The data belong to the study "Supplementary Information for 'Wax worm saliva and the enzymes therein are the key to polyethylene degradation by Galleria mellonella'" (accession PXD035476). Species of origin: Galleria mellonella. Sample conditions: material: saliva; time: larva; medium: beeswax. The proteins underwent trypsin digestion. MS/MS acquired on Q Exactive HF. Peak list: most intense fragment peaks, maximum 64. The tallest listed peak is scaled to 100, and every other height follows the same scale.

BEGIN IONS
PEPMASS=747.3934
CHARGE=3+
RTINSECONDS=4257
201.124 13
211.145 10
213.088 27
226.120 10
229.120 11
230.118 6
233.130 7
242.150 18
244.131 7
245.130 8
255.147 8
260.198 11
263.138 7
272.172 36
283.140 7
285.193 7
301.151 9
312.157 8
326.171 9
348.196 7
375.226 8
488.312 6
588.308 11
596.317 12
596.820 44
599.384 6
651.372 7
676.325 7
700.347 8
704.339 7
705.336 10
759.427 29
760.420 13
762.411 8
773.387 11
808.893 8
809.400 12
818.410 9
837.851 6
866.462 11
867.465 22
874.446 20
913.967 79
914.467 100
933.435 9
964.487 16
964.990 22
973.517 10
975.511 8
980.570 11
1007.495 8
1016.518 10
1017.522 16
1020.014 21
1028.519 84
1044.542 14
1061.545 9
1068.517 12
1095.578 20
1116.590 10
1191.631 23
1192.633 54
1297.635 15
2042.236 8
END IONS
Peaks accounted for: -
Sequence: none found